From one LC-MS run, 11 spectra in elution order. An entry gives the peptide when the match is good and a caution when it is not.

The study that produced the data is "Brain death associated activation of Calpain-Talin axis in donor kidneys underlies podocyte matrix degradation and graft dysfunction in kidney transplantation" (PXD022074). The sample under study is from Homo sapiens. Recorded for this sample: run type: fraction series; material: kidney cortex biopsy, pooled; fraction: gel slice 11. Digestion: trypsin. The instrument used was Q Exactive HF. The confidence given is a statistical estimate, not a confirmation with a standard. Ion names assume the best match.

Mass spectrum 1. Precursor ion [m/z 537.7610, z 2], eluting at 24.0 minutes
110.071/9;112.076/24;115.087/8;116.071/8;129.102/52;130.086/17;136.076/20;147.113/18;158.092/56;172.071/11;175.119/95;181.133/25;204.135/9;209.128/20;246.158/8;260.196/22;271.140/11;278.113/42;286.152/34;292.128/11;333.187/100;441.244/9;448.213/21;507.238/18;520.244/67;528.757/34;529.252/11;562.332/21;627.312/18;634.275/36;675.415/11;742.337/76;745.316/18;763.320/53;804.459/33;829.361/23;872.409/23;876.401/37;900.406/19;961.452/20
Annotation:
ion	m/z
y1 +R	175.119
y2 +A	246.158
y3 +S	333.187
y4 +D	448.213
y6 +GE	634.275
y7 +E	763.320
y8 +L	876.401
b3 +(ac)-RLE	441.244
b5 +GE	627.312
b6 +D	742.337
b7 +S	829.361
b8 +A	900.406
y1-NH3	158.092
y7-H2O	745.316
a8	872.409
precursor-H2O²⁺	528.757
precursor-NH3²⁺	529.252
Shortlist:
  (ac)-RLEGEDSAR (90%)
Calculated monoisotopic mass: 1073.5102 Da
Error: -2.5 ppm

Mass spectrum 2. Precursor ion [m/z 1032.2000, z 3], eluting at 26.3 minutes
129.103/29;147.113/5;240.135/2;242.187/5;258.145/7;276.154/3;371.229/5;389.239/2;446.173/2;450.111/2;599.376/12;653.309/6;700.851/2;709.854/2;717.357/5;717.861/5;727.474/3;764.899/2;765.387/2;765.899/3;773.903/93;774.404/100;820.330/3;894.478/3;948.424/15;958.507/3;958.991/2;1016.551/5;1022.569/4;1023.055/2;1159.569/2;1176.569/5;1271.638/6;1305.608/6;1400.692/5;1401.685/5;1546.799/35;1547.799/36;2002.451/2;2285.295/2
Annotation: no assignments
Shortlist: no reliable match

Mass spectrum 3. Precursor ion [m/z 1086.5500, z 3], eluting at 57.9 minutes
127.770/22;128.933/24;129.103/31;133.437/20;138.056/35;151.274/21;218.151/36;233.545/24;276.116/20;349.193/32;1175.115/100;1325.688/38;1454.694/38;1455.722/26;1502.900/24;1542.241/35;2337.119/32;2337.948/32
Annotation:
ion	m/z
y2 +AK	218.151
y3 +M	349.193
b21²⁺	1175.115
b23²⁺ +WD	1325.688
b25²⁺ +EE	1454.694
y1-H2O	129.103
Shortlist:
  ILIYNRPNMEAVPLAPGRDLDWDEEMAK as its M+1 isotope (60%)
  none of these (40%)

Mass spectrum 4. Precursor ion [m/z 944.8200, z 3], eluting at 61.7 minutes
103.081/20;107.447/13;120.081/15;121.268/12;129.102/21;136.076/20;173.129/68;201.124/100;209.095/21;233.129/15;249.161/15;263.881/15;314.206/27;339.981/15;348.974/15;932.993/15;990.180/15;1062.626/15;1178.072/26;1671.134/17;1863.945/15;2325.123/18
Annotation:
ion	m/z
y15²⁺	932.993
b2 +TV	201.124
b3 +L	314.206
y1-H2O	129.102
a2	173.129
immonium Y	136.076
Shortlist:
  TVLYPYC(cam)APYALELDYRQN(deam)LIQK (35%)
  TVLYPYC(cam)APYALELDYRQNLIQ(deam)K (10%)
  TVLYPYC(cam)APYALELDYRQ(deam)NLIQK (10%)
  TVLYPYC(cam)APYALELDYRQNLIQK as its M+1 isotope (5%)
  none of these (40%)
A deamidated peptide is hard to tell from a heavier isotope of the unmodified one.

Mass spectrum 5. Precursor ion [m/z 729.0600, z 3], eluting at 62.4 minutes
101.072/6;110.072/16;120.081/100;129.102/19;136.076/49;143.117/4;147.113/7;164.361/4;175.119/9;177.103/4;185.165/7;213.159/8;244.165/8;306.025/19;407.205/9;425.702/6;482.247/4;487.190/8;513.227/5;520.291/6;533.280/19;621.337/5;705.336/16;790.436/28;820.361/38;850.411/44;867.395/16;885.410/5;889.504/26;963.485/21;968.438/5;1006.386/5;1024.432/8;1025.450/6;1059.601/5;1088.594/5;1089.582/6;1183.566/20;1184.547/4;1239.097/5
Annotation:
ion	m/z
y1 +K	147.113
y7	790.436
y8 +V	889.504
y10 +GI	1059.601
b4	407.205
b5 +I	520.291
b6 +T	621.337
b9 +GGD	850.411
b9²⁺	425.702
b10 +I	963.485
b10²⁺	482.247
b12 +YG	1183.566
y1-H2O	129.102
internal-IV-CO	185.165
internal-IV	213.159
immonium H	110.072
immonium Y	136.076
Shortlist:
  (+26)-VGSHITGGDIYGIVSENSLIK (70%)
  none of these (30%)

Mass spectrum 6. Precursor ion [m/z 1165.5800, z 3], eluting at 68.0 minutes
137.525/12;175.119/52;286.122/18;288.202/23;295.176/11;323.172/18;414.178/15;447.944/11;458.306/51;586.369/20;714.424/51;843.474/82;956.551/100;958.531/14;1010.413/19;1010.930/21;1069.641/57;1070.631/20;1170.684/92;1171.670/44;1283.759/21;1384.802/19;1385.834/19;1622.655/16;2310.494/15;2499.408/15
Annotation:
ion	m/z
y1 +R	175.119
y2 +L	288.202
y9	958.531
y11 +LV	1170.684
y12 +L	1283.759
Shortlist:
  ATYIGTSNWSGNYFTETAGTSLLVTQNGRGGLR as its M+2 isotope (45%)
  ATYIGTSN(deam)WSGNYFTETAGTSLLVTQNGRGGLR as its M+1 isotope (5%)
  none of these (50%)
A deamidated peptide is hard to tell from a heavier isotope of the unmodified one.

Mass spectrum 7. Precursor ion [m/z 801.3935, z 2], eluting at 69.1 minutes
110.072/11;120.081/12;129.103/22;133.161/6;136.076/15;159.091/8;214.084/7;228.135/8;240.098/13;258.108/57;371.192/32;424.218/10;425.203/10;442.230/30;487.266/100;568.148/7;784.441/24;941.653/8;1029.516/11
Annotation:
ion	m/z
y4	487.266
y7 +PSL	784.441
y9 +MN	1029.516
b2 +(ac)-TN	258.108
b3 +L	371.192
b4 +A	442.230
y1-H2O	129.103
b2-H2O	240.098
b4-H2O	424.218
b4-NH3	425.203
internal-NL	228.135
immonium W	159.091
Shortlist:
  (ac)-TNLAMMNPSLPGWK (40%)
  none of these (60%)

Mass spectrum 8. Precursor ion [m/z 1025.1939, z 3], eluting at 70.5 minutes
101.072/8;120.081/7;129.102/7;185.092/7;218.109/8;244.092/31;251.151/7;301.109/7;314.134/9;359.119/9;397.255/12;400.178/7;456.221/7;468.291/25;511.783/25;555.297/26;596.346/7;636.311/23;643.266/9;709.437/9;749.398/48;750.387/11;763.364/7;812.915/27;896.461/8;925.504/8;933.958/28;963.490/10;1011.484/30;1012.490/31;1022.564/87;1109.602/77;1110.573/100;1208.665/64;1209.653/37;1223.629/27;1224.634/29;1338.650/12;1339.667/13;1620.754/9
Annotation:
ion	m/z
y3 +HLK	397.255
y4 +A	468.291
y5 +Q	596.346
y6 +I	709.437
y8 +SE	925.504
y9 +P	1022.564
y9²⁺	511.783
y10 +S	1109.602
y10²⁺	555.297
y11 +V	1208.665
b5	636.311
b6 +I	749.398
b7 +F	896.461
b8 +D	1011.484
b9 +V	1110.573
b10 +L	1223.629
b11 +D	1338.650
y1-H2O	129.102
b4-NH3	456.221
b14-H2O	1620.754
internal-SP	185.092
internal-DQ	244.092
internal-HL	251.151
internal-PSE	314.134
internal-DQD	359.119
internal-DGNI	400.178
immonium Q	101.072
immonium F	120.081
b8 13C	1012.490
b10 13C	1224.634
Shortlist:
  (+26)-KGNFYIFDVLDQDGNIVSPSEIQAHLK (55%)
  none of these (45%)

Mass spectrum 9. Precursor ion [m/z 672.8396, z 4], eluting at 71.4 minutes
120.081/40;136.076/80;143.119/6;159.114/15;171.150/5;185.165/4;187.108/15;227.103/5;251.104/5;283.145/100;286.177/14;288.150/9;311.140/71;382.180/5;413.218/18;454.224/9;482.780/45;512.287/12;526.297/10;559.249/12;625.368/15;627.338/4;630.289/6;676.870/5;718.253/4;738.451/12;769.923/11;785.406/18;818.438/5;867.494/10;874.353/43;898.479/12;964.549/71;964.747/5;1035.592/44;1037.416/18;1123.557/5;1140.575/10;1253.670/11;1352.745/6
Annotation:
ion	m/z
y3 +HEK	413.218
y4 +L	526.297
y5 +V	625.368
y6 +C(cam)	785.406
y7 +L	898.479
y9 +NQ	1140.575
y10 +L	1253.670
y10²⁺	627.338
y11 +V	1352.745
y11²⁺	676.870
y13²⁺ +SV	769.923
b2 +RM	288.150
b4 +PC(pam)	559.249
b5 +A	630.289
b7 +ED	874.353
b8 +Y	1037.416
y9-NH3	1123.557
internal-SVV	286.177
immonium Y	136.076
Shortlist:
  RMPC(pam)AEDYLSVVLNQLC(cam)VLHEK (70%)
  none of these (30%)

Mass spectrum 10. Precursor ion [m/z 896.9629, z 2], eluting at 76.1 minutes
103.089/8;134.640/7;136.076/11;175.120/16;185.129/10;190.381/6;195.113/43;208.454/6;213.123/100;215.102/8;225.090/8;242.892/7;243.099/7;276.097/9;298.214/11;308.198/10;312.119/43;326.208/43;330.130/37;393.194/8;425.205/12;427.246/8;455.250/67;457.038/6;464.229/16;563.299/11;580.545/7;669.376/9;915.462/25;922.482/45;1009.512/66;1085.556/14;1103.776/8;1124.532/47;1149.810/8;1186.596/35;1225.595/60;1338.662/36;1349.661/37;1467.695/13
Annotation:
ion	m/z
y1 +R	175.120
y3 +SM	393.194
y4 +A	464.229
y5 +V	563.299
y8 +PYV	922.482
y9 +S	1009.512
y10 +D	1124.532
y11 +T	1225.595
y12 +L	1338.662
y13 +E	1467.695
b2 +(ac)-IG	213.123
b3 +I	326.208
b4 +E	455.250
b6 +LT	669.376
b2-H2O	195.113
b3-H2O	308.198
a2	185.129
a3	298.214
immonium Y	136.076
Shortlist:
  (ac)-IGIELTDSPYVVASMR (85%)
  none of these (15%)
Calculated monoisotopic mass: 1791.9077 Da
Error: +2.0 ppm

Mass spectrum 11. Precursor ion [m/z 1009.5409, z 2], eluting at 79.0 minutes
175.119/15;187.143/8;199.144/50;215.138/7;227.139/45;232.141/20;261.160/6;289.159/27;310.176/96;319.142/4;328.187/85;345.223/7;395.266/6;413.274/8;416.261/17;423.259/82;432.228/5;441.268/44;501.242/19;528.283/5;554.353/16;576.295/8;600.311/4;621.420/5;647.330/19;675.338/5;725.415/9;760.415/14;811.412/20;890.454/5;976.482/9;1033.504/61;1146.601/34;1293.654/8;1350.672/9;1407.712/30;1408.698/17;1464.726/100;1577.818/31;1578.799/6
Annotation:
ion	m/z
y1 +R	175.119
y2 +G	232.141
y3 +L	345.223
y4 +A	416.261
y5 +C(cam)	576.295
y6 +A	647.330
y7 +L	760.415
y9 +SE	976.482
y10 +G	1033.504
y11 +L	1146.601
y12 +F	1293.654
y13 +G	1350.672
y14 +G	1407.712
y15 +G	1464.726
y16 +I	1577.818
b2 +(+26)-SI	227.139
b3 +T	328.187
b4 +I	441.268
b5 +I	554.353
b8 +GGG	725.415
b3-H2O	310.176
b4-H2O	423.259
a2	199.144
a4	413.274
internal-IT-CO	187.143
internal-IT	215.138
internal-FL	261.160
internal-GGGF	319.142
Shortlist:
  (+26)-SITIIGGGFLGSELAC(cam)ALGR (90%)
Calculated monoisotopic mass: 2017.0666 Da
Error: +0.3 ppm